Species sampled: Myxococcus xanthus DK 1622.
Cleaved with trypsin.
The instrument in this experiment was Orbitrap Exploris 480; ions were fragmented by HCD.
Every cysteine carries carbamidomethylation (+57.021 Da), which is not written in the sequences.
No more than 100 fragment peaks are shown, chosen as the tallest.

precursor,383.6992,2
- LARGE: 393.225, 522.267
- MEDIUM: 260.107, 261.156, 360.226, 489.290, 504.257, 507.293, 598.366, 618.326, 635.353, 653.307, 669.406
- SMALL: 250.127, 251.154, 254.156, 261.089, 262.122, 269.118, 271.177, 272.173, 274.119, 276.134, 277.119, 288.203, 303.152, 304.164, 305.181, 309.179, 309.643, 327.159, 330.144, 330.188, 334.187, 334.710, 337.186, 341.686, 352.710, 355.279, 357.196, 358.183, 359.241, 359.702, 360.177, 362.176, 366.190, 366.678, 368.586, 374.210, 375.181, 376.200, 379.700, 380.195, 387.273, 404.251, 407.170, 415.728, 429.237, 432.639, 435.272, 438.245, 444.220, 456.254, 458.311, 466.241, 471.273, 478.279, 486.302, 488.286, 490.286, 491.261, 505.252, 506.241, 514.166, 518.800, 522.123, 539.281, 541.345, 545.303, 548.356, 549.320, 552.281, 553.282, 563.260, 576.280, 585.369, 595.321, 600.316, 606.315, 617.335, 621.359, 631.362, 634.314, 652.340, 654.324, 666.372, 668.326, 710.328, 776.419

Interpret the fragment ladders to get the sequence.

The precursor is at m/z 383.6992, its charge is 2+, and its neutral mass is 765.384 Da.

y ions in order from the C-terminus, measured from water plus a proton (19.018):
y? 261.156: +242.138 = a gap (could be E + L/I, or K + N, in either order)
y? 360.226: +99.070 = V
y? 507.293: +147.067 = F
y? 635.353: +128.060 = Q
Difference between MH+ and the last y ion: 131.04 = M

b ions: N-terminus first, starting mass one proton (1.007):
b2 260.107: +259.100 = a gap (could be C(+57.02) + V, or M + Q, in either order)
b3 407.170: +147.063 = F
b4 506.241: +99.071 = V
b5 563.260: +57.019 = G
From the final b ion to the whole peptide (MH+ minus water): 185.12 = a gap (could be G + K, in either order)

Together the steps give MQFVG<185.12>, with each open stretch written as its mass.

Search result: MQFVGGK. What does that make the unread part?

- GK: calculated 185.116, observed 185.12
Calculated mass 765.384 Da; observed 765.384 Da.

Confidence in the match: 98%
Fragment matches: 260.107 [b2+] | 261.156 [y3+] | 304.164 [int FVG] | 360.226 [y4+] | 375.181 [parent-NH3++] | 407.170 [b3+] | 506.241 [b4+] | 507.293 [y5+] | 563.260 [b5+] | 618.326 [y6-NH3+] | 635.353 [y6+]